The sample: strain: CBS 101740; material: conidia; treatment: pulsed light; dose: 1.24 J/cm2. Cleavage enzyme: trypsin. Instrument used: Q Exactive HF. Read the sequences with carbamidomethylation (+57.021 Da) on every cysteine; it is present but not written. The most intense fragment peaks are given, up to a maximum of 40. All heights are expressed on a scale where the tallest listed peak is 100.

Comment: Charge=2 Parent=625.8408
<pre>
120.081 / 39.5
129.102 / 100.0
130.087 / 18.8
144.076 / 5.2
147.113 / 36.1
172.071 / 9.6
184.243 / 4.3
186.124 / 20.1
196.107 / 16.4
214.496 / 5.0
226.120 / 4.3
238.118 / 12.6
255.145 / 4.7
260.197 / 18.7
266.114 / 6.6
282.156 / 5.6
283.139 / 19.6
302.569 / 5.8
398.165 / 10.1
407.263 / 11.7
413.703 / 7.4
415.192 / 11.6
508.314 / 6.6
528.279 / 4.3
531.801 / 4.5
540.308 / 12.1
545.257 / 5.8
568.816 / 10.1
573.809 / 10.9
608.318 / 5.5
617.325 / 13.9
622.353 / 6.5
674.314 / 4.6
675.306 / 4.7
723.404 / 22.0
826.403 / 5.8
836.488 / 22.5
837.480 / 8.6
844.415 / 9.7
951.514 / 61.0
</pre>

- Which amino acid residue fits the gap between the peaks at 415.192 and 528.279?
  With a residue mass of 113.084, leucine or isoleucine (L/I) matches the gap of 113.087.

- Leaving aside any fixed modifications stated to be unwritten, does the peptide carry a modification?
  The answer is no.

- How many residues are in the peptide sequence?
  Its length is 11 residues.

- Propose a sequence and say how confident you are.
  NGKDLTNTFLK 0.99

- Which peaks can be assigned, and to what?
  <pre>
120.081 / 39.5 [F immonium]
129.102 / 100.0 [y1-H2O]
130.087 / 18.8 [y1-NH3]
144.076 / 5.2 [a2]
147.113 / 36.1 [y1]
172.071 / 9.6 [b2]
184.243 / 4.3 [?]
186.124 / 20.1 [int. GK]
196.107 / 16.4 [?]
214.496 / 5.0 [?]
226.120 / 4.3 [?]
238.118 / 12.6 [?]
255.145 / 4.7 [?]
260.197 / 18.7 [y2]
266.114 / 6.6 [?]
282.156 / 5.6 [b3-H2O]
283.139 / 19.6 [b3-NH3]
302.569 / 5.8 [?]
398.165 / 10.1 [b4-NH3]
407.263 / 11.7 [y3]
413.703 / 7.4 [b8-H2O²⁺]
415.192 / 11.6 [b4]
508.314 / 6.6 [y4]
528.279 / 4.3 [b5]
531.801 / 4.5 [y9-NH3²⁺]
540.308 / 12.1 [y9²⁺]
545.257 / 5.8 [?]
568.816 / 10.1 [y10²⁺]
573.809 / 10.9 [?]
608.318 / 5.5 [?]
617.325 / 13.9 [prec-NH3²⁺]
622.353 / 6.5 [y5]
674.314 / 4.6 [?]
675.306 / 4.7 [?]
723.404 / 22.0 [y6]
826.403 / 5.8 [b8-H2O]
836.488 / 22.5 [y7]
837.480 / 8.6 [?]
844.415 / 9.7 [b8]
951.514 / 61.0 [y8]
</pre>

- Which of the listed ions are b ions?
  b2, b4, b5 and b8.

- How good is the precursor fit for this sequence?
  Using the theoretical m/z of 625.8406, one obtains an error of +0.3 ppm.

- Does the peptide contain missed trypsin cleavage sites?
  1, on the C-terminal side of K3.

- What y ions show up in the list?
  y1, y2, y3, y4, y5, y6, y7, y8, y9 and y10.